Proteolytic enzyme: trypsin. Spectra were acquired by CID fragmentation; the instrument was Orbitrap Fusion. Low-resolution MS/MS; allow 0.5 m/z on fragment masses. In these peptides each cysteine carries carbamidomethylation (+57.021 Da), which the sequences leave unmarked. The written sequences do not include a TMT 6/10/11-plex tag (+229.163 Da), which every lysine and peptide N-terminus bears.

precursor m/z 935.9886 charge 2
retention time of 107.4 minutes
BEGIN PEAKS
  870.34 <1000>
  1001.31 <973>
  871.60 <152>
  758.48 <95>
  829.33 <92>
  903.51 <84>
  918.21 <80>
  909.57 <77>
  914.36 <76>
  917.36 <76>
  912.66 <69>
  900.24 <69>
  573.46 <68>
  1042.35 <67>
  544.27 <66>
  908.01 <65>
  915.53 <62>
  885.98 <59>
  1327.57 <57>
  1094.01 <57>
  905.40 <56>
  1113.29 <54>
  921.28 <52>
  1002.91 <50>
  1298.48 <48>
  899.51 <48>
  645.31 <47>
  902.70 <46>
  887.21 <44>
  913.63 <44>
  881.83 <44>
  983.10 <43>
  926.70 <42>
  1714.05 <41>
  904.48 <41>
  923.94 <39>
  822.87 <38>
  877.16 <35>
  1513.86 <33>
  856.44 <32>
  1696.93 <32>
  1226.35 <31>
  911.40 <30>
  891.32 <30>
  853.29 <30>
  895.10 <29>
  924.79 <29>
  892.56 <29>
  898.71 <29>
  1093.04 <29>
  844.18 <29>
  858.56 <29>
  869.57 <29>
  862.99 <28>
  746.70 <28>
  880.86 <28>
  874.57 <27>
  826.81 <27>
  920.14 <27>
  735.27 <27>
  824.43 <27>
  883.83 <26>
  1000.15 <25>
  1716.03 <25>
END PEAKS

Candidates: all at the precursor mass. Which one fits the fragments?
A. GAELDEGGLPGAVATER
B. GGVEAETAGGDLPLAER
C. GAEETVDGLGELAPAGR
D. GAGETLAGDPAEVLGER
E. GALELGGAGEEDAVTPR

Candidate D. Matched ions (b and y): 4 for A, 3 for B, 3 for C, 14 for D and 3 for E.

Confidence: very high
Peaks accounted for: b4 544.27, b5 645.31, b6 758.48, b7 829.33, y8-NH3 853.29, y8 870.34, b9 1001.31, y10 1042.35, y11 1113.29, b12 1298.48, y13 1327.57, b16 1696.93